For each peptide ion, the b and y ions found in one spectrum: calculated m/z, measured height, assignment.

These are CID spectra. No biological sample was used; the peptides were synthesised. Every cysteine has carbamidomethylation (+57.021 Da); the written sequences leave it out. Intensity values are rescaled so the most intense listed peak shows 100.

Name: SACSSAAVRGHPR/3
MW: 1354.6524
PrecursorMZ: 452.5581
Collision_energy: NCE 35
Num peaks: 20
159.076 7 b2+
175.119 1 y1+
272.172 1 y2+
319.107 4 b3+
361.214 1 y6++
396.733 2 y7++
406.139 1 b4+
409.231 2 y3+
432.252 7 y8++
466.252 1 y4+
474.222 1 b10++
475.768 8 y9++
493.171 1 b5+
519.284 43 y10++
542.751 1 b11++
599.299 100 y11++
634.817 1 y12++
635.245 1 b7+
721.422 1 y6+
734.314 1 b8+

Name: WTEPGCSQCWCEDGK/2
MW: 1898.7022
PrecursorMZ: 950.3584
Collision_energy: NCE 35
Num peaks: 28
288.134 2 b2+
319.161 2 y3+
417.177 6 b3+
448.204 1 y4+
541.705 1 y8++
571.251 2 b5+
608.234 8 y5+
665.236 4 y10++
693.747 5 y11++
731.282 2 b6+
742.274 100 y12++
794.314 14 y6+
806.795 11 y13++
818.314 2 b7+
857.319 5 y14++
954.344 2 y7+
1082.403 3 y8+
1106.403 1 b9+
1169.435 14 y9+
1292.482 5 b10+
1329.466 4 y10+
1386.487 1 y11+
1452.513 2 b11+
1483.540 49 y12+
1581.556 1 b12+
1612.583 1 y13+
1696.583 5 b13+
1753.604 1 b14+

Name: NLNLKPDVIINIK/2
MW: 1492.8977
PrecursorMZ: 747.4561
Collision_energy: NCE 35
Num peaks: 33
228.134 8 b2+
260.197 2 y2+
342.177 17 b3+
350.242 1 y6++
374.240 7 y3+
398.222 1 b7++
447.756 1 b8++
455.261 18 b4+
456.282 5 y8++
487.324 6 y4+
504.298 2 b9++
520.329 3 y9++
560.840 3 b10++
576.871 1 y10++
583.356 2 b5+
600.408 5 y5+
617.861 2 b11++
633.893 11 y11++
674.403 4 b12++
680.409 1 b6+
690.435 7 y12++
699.476 9 y6+
795.436 5 b7+
814.503 2 y7+
894.504 9 b8+
911.556 100 y8+
1007.588 14 b9+
1039.651 25 y9+
1120.672 7 b10+
1152.735 10 y10+
1234.715 7 b11+
1266.778 5 y11+
1347.799 4 b12+

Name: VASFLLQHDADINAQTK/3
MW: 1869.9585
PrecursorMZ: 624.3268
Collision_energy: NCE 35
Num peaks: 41
248.160 2 y2+
258.145 3 b3+
281.153 1 y5++
337.695 5 y6++
376.219 3 y3+
395.209 2 y7++
405.213 2 b4+
430.727 1 y8++
447.256 12 y4+
448.753 4 b8++
488.241 1 y9++
506.267 11 b9++
518.297 10 b5+
541.785 26 b10++
556.770 14 y10++
561.299 100 y5+
599.299 43 b11++
620.799 1 y11++
631.381 3 b6+
655.841 21 b12++
674.383 20 y6+
677.341 72 y12++
712.862 12 b13++
733.884 58 y13++
748.381 8 b14++
759.440 3 b7+
789.410 31 y7+
807.418 24 y14++
812.410 8 b15++
860.447 5 y8+
862.934 9 b16++
886.452 41 y16++
896.499 1 b8+
975.474 4 y9+
1011.526 1 b9+
1082.563 3 b10+
1112.533 1 y10+
1197.590 11 b11+
1240.592 1 y11+
1310.674 1 b12+
1424.717 1 b13+

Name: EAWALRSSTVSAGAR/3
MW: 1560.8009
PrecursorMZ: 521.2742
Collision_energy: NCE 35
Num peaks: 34
175.119 2 y1+
201.087 5 b2+
231.127 9 y5++
246.156 2 y2+
280.661 11 y6++
303.178 42 y3+
331.185 13 y7++
364.198 3 b6++
374.215 29 y4+
387.166 4 b3+
407.714 3 b7++
418.217 2 y9++
451.230 9 b8++
458.203 7 b4+
461.247 100 y5+
496.268 45 y10++
501.754 15 b9++
551.288 12 b10++
560.315 31 y6+
571.287 3 b5+
588.328 35 y12++
594.804 10 b11++
630.323 10 b12++
658.833 7 b13++
661.363 19 y7+
681.368 43 y13++
716.886 5 y14++
727.389 1 b6+
748.395 1 y8+
814.421 6 b7+
835.427 2 y9+
901.453 2 b8+
1002.500 2 b9+
1101.569 1 b10+

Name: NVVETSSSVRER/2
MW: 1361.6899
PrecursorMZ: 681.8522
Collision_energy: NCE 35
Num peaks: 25
214.119 18 b2+
304.162 14 y2+
313.187 23 b3+
367.201 4 y6++
410.717 6 y7++
442.230 10 b4+
460.263 4 y3+
461.241 100 y8++
525.762 22 y9++
543.277 7 b5+
559.331 10 y4+
575.297 47 y10++
624.831 23 y11++
630.309 11 b6+
646.363 17 y5+
717.341 6 b7+
733.395 9 y6+
804.373 15 b8+
820.427 13 y7+
903.442 6 b9+
921.475 19 y8+
1050.517 20 y9+
1059.543 8 b10+
1149.586 12 y10+
1188.585 56 b11+

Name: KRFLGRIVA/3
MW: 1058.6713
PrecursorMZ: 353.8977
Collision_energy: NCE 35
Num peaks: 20
143.105 1 b2++
189.123 9 y2+
216.640 1 b3++
229.658 1 y4++
258.169 1 y5++
273.182 6 b4++
285.203 1 b2+
302.207 1 y3+
314.711 28 y6++
379.743 3 b6++
388.245 7 y7++
432.272 1 b3+
436.285 8 b7++
458.309 7 y4+
466.295 83 y8++
485.819 100 b8++
515.330 89 y5+
545.356 1 b4+
628.414 5 y6+
775.482 3 y7+

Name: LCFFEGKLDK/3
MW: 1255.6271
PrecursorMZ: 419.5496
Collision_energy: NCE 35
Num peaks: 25
147.113 2 y1+
188.116 1 y3++
252.163 1 y4++
262.140 1 y2+
274.122 12 b2+
280.674 17 y5++
345.195 1 y6++
375.224 2 y3+
418.729 1 y7++
421.190 1 b3+
441.713 1 b7++
492.263 100 y8++
498.255 1 b8++
503.319 1 y4+
555.768 5 b9++
560.340 3 y5+
568.259 1 b4+
572.279 64 y9++
689.383 4 y6+
697.301 2 b5+
754.323 1 b6+
836.451 1 y7+
882.418 1 b7+
983.520 1 y8+
995.502 1 b8+

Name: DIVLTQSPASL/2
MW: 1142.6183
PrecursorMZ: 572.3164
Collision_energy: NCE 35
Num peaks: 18
219.134 5 y2+
229.118 11 b2+
290.171 1 y3+
328.187 35 b3+
387.224 23 y4+
441.271 50 b4+
474.256 100 y5+
542.318 29 b5+
602.314 21 y6+
670.377 63 b6+
703.362 62 y7+
757.409 22 b7+
816.446 22 y8+
854.462 1 b8+
915.515 5 y9+
925.499 11 b9+
1012.531 13 b10+
1028.599 1 y10+

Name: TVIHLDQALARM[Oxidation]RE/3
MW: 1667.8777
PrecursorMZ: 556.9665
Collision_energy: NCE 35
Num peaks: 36
201.123 9 b2+
226.102 1 y3++
226.137 1 b4++
304.153 1 y4++
304.162 1 y2+
314.207 2 b3+
339.671 1 y5++
340.192 1 b6++
396.213 1 y6++
404.222 1 b7++
431.732 20 y7++
439.740 1 b8++
451.197 7 y3+
451.266 7 b4+
496.282 29 b9++
564.350 3 b5+
607.298 1 y4+
609.817 46 y10++
609.851 46 b11++
678.335 100 y5+
678.346 100 y11++
679.377 18 b6+
683.369 1 b12++
734.888 72 y12++
761.420 2 b13++
784.422 1 y13++
791.419 1 y6+
807.436 1 b7+
862.456 1 y7+
878.473 1 b8+
990.515 1 y8+
991.557 1 b9+
1062.594 1 b10+
1105.542 1 y9+
1218.626 1 y10+
1355.685 1 y11+

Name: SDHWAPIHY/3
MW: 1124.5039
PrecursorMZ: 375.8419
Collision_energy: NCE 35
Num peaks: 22
160.074 1 y2++
182.081 8 y1+
203.066 2 b2+
263.606 5 b4++
265.142 99 y4++
299.124 66 b5++
300.661 2 y5++
319.140 5 y2+
340.125 4 b3+
393.700 3 y6++
404.193 1 b7++
432.224 7 y3+
462.230 10 y7++
472.722 12 b8++
519.743 12 y8++
526.204 5 b4+
529.277 100 y4+
597.242 30 b5+
600.314 1 y5+
694.294 1 b6+
786.393 1 y6+
807.378 1 b7+

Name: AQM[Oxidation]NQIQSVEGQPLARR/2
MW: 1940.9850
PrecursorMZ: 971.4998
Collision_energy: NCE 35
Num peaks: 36
331.220 1 y2+
347.138 1 b3+
402.257 1 y3+
461.181 1 b4+
513.296 1 y9++
515.341 1 y4+
556.812 1 y10++
589.240 4 b5+
612.394 13 y5+
677.383 5 y12++
702.324 8 b6+
740.453 3 y6+
741.413 10 y13++
797.474 100 y7+
798.434 73 y14++
830.383 4 b7+
871.952 6 y15++
884.444 2 b16++
917.415 6 b8+
926.517 13 y8+
935.981 4 y16++
1016.483 4 b9+
1025.585 4 y9+
1112.617 6 y10+
1145.526 14 b10+
1202.547 1 b11+
1240.676 3 y11+
1330.606 4 b12+
1353.760 1 y12+
1427.658 1 b13+
1481.818 1 y13+
1540.742 1 b14+
1595.861 1 y14+
1611.780 1 b15+
1742.897 1 y15+
1767.881 8 b16+